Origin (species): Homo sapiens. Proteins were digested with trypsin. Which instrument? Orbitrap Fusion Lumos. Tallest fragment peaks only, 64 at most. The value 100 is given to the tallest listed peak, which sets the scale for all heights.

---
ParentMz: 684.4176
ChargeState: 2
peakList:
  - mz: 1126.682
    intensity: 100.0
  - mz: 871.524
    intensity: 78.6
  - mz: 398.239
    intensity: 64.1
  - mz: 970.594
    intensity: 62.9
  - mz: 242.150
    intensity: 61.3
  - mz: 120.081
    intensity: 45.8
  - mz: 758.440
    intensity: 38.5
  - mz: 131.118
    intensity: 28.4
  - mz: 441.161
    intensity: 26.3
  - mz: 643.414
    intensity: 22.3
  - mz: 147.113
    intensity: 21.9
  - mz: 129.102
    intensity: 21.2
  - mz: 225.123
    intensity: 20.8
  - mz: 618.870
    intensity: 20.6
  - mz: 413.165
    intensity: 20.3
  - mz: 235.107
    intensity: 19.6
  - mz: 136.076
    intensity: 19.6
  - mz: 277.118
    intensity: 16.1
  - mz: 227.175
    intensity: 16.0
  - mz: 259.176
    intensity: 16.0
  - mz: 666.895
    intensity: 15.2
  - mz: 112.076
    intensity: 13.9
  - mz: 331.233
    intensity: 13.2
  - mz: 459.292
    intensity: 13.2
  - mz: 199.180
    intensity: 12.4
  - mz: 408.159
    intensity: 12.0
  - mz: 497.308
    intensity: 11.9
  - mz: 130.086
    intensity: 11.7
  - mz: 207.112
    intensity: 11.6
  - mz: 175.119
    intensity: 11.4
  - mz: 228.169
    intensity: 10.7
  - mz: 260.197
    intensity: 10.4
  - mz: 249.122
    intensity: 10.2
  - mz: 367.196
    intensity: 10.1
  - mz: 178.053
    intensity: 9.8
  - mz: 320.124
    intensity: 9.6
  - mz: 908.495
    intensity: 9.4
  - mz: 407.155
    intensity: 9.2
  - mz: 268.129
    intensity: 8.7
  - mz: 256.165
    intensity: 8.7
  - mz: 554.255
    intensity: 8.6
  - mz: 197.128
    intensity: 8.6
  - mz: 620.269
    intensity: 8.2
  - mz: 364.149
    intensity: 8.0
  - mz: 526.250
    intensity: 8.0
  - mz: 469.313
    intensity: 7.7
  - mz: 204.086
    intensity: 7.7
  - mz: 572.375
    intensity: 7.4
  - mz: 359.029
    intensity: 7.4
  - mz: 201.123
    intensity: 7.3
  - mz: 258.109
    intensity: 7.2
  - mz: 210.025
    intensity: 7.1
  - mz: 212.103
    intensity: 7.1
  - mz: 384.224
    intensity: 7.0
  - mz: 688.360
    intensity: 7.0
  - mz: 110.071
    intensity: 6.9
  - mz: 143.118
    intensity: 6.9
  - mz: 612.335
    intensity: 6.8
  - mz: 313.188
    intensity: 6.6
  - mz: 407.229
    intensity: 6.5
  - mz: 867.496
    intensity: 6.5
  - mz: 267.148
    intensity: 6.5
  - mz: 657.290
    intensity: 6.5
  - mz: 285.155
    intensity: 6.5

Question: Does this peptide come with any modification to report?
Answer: Yes, the peptide carries formylation on K3.

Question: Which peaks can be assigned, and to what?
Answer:
- y1-H2O, 129.102
- y1-NH3, 130.086
- y1, 147.113
- b2-NH3, 225.123
- internal K(+27.99)V-CO, 228.169
- b2, 242.150
- internal K(+27.99)V, 256.165
- y2, 260.197
- internal QK(+27.99), 285.155
- internal ALQ, 313.188
- y3, 331.233
- internal QK(+27.99)V, 384.224
- b3, 398.239
- y4, 459.292
- a4, 469.313
- b4, 497.308
- y5, 572.375
- y11-H2O++, 618.870
- y6, 643.414
- y7, 758.440
- y8, 871.524
- y9, 970.594
- y10, 1126.682

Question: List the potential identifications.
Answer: LQK(+27.99)VLDALQAIK, 0.90

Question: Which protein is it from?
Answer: Carbonic anhydrase 1 (CA1, P00915), residues 158 to 169.

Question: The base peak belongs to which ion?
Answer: m/z 1126.682 is identified as y10, representing the last 10 residues (KVLDALQAIK), charge 1+.

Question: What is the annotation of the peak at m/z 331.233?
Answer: For m/z 331.233, the assignment is y3: the last 3 residues (AIK), charge 1+.

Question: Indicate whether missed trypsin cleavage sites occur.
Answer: None.